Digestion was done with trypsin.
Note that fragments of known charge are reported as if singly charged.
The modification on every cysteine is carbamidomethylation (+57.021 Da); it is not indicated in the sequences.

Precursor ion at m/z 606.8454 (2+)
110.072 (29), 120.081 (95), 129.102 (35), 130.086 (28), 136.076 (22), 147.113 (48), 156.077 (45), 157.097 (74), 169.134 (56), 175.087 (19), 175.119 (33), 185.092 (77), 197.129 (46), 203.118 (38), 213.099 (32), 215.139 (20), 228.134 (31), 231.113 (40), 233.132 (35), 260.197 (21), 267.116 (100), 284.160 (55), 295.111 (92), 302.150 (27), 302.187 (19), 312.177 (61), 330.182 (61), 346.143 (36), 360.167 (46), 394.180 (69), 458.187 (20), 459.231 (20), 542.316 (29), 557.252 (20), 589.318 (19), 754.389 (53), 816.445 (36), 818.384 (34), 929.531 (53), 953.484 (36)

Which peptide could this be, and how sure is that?
SPVLNIDDVIK [0.99]

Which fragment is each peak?
147.113,y1+
260.197,y2+
589.318,y5+
816.445,y7+
929.531,y8+
185.092,b2+
284.160,b3+
129.102,y1-H2O+
130.086,y1-NH3+
157.097,a2+
458.187,NIDD internal

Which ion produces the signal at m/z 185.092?
Ion: b2+. m/z: 185.092. Corresponds to the first 2 residues (SP), charge 1+.

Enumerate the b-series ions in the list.
b2 and b3.

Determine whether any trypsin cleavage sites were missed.
It has none.